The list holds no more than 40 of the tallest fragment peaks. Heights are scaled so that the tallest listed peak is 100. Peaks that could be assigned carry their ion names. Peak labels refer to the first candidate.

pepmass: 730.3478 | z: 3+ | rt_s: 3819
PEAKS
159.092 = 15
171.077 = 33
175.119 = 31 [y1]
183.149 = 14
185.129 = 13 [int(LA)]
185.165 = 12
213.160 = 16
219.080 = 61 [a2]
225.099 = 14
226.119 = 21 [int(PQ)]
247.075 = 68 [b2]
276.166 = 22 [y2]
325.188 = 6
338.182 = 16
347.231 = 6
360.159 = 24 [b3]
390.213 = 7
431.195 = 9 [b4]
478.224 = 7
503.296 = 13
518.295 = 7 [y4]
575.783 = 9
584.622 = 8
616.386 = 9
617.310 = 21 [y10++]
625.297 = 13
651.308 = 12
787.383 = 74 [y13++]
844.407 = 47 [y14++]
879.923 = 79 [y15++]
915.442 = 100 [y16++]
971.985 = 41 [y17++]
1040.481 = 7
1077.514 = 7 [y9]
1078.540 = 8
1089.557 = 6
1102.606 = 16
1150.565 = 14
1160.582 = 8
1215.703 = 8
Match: DMLAANPQDRPDAFELETR
Probability correct: 99%
Next best: none
Calculated monoisotopic mass: 2188.0219 Da
Bond coverage: 10 of 18
Species: Mus musculus
Stretches of unproven order: D1-M2, P7-D9, P11-E15, L16-E17

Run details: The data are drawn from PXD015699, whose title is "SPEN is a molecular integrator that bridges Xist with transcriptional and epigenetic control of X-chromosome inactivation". The biological source of the sample is Mus musculus. Recorded for this sample: material: nuclear extract; extract: GFP-trap immunoprecipitate. enzyme=trypsin. Acquisition details: instrument Q Exactive HF-X, fragmentation HCD.